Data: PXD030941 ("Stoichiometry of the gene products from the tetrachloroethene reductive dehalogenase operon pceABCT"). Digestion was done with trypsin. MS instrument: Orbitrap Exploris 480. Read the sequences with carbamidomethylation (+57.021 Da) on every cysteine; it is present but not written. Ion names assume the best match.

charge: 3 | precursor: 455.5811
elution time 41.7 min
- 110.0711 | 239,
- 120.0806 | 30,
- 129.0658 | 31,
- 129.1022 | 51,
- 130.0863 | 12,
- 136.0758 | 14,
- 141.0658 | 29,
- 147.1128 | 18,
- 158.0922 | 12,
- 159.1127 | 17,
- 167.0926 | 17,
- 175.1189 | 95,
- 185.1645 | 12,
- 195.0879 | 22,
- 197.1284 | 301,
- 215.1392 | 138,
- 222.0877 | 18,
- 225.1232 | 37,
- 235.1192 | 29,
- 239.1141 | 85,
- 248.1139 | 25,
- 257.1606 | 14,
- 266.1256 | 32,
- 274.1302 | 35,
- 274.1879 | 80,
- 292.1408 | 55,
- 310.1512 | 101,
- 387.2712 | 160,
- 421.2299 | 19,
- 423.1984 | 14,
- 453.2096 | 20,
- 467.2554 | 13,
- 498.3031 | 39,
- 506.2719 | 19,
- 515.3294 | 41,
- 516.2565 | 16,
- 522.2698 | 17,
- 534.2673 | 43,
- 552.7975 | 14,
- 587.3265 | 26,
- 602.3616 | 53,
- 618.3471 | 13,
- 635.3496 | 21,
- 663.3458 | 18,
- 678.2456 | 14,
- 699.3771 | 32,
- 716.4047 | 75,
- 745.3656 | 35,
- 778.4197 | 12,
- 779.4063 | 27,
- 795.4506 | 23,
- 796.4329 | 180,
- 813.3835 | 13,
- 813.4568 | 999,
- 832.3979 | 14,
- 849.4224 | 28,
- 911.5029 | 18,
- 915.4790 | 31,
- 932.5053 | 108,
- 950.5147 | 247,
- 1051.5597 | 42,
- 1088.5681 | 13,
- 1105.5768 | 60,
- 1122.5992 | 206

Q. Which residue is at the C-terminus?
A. Arginine, written R.

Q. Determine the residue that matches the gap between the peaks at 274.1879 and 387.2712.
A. Taking the difference yields 113.0833, in agreement with leucine or isoleucine (L/I), residue mass 113.0841.

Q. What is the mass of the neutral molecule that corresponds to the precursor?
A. From (m/z − 1.00728) × 3 we get 1363.721 Da.

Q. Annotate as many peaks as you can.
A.
| m/z | ion |
|---|---|
| 110.0711 | imm(H) |
| 158.0922 | y1-NH3 |
| 175.1189 | y1 |
| 215.1392 | a2 |
| 225.1232 | b2-H2O |
| 235.1192 | internal-HP |
| 239.1141 | internal-TH |
| 257.1606 | y2-NH3 |
| 274.1879 | y2 |
| 292.1408 | internal-ATH-H2O |
| 310.1512 | internal-ATH |
| 387.2712 | y3 |
| 498.3031 | y4-NH3 |
| 515.3294 | y4 |
| 534.2673 | b5-H2O |
| 552.7975 | y10-H2O^2+ |
| 602.3616 | y5 |
| 618.3471 | y11^2+ |
| 699.3771 | y6-NH3 |
| 716.4047 | y6 |
| 745.3656 | b7-H2O |
| 795.4506 | y7-H2O |
| 796.4329 | y7-NH3 |
| 813.4568 | y7 |
| 832.3979 | b8-H2O |
| 932.5053 | y8-H2O |
| 950.5147 | y8 |
| 1051.5597 | y9 |
| 1105.5768 | y10-NH3 |
| 1122.5992 | y10 |

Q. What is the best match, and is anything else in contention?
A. ELATHPNSQIVR (confident, 99%)